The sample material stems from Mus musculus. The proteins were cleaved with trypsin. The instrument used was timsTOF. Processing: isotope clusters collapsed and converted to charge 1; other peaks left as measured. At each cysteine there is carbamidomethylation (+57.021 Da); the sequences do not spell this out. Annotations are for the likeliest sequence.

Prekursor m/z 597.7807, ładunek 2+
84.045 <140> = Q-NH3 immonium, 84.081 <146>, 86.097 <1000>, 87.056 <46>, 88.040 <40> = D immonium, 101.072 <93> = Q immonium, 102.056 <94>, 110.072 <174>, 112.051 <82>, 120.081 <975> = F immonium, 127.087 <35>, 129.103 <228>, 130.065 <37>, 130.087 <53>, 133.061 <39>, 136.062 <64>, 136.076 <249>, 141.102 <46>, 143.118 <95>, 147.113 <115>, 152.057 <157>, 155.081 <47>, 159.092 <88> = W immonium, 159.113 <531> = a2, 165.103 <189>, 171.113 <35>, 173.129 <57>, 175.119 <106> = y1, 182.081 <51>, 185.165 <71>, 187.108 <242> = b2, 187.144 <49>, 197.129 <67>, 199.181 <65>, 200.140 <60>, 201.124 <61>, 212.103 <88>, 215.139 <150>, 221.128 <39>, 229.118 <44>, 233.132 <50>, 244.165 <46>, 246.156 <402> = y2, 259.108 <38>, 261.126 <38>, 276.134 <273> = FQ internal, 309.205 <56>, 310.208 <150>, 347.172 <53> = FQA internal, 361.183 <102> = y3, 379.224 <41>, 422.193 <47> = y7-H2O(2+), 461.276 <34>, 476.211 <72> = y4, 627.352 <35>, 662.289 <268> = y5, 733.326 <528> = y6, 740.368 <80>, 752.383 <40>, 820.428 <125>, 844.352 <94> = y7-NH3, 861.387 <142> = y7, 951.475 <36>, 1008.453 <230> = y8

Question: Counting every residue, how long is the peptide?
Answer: 10 residues.

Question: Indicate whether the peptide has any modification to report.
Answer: Modifications to report: none.

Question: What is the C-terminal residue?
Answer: Arginine, R.

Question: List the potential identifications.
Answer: SVFQAWDDAR (confidence 0.99)

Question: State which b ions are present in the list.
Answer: b2.

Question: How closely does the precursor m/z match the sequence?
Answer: Theory gives m/z 597.7805; the error is then +0.3 ppm.

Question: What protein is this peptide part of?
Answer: ATP-dependent RNA helicase A (Dhx9, O70133), residues 922 to 931.